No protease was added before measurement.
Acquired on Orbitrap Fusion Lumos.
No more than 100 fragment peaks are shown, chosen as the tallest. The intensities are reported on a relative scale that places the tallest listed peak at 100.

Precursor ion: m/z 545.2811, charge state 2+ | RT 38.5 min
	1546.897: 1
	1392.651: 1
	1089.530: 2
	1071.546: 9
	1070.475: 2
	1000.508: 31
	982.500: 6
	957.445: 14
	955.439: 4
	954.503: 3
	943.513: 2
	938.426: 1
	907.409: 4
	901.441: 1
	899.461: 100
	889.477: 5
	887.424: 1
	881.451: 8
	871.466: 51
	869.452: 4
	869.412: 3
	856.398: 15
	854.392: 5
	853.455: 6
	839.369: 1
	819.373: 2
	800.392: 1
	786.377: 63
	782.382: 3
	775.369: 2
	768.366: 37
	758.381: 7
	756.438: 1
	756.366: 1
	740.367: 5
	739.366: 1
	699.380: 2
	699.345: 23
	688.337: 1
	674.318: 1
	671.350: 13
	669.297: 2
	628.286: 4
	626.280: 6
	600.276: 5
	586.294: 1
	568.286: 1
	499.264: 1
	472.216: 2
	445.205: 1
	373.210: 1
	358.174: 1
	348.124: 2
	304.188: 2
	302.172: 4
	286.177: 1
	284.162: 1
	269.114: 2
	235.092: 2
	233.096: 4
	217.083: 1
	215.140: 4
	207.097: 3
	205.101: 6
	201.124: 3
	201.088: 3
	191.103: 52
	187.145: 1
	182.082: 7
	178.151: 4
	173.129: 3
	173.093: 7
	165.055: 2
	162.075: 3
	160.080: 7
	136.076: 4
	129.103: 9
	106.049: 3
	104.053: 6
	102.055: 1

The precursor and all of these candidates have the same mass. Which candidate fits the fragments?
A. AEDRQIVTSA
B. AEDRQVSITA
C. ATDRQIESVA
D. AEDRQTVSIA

B

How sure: confident, 99%
Fragment assignments: 102.055 immonium E, 173.093 a2, 173.129 internal SI-CO, 187.145 internal IT-CO, 191.103 y2, 201.088 b2, 201.124 internal SI, 215.140 internal IT, 284.162 internal SIT-H2O, 286.177 y3-H2O, 302.172 internal SIT, 304.188 y3, 373.210 y4-H2O, 472.216 b4, 499.264 internal DRQV, 600.276 b5, 671.350 a6, 699.345 b6, 756.438 y7-H2O, 758.381 a7, 768.366 b7-H2O, 786.377 b7, 871.466 y8-H2O, 881.451 b8-H2O, 889.477 y8, 899.461 b8, 982.500 b9-H2O, 1000.508 b9
Further peaks fit a co-eluting peptide: MTDIKNDSY (2+), giving 182.082 y1, 233.096 b2, 269.114 y2, 348.124 b3, 626.280 y5, 739.366 y6, 854.392 y7, 955.439 y8